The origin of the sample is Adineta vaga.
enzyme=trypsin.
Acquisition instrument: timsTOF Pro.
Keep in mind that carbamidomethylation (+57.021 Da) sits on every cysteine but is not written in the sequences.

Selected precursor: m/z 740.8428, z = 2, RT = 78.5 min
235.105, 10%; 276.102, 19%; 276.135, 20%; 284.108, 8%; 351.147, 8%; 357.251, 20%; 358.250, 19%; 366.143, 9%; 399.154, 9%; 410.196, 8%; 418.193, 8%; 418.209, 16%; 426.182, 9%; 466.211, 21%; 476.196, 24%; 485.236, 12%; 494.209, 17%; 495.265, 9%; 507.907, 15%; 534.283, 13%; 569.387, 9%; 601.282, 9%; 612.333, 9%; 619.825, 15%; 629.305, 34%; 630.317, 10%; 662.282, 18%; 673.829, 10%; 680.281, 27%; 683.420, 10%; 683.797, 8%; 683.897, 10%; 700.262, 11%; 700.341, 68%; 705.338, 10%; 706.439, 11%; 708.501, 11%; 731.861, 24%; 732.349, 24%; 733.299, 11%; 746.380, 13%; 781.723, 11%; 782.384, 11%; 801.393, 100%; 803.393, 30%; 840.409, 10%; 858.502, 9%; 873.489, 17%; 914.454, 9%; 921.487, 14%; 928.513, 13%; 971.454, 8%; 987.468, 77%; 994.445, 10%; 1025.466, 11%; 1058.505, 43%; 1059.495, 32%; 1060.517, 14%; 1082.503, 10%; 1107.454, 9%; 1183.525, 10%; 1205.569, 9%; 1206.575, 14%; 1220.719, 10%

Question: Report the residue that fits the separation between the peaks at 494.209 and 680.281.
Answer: The spacing comes out at 186.072. That corresponds to tryptophan (W), residue mass 186.079.

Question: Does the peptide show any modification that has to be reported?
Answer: Yes. Modification(s): oxidation on M3.

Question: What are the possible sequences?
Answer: GAM(+15.99)FAWTASYFGR
Conf.: near certain

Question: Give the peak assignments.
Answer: {"y5": 629.305, "y6": 700.341, "y7": 801.393, "y8": 987.468, "y9": 1058.505, "y10": 1205.569, "b3": 276.102, "b5": 494.209, "b6": 680.281, "y8-H2O^2": 485.236, "b5-H2O": 476.196, "b6-H2O": 662.282, "a5": 466.211}

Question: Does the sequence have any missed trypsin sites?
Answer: No missed sites.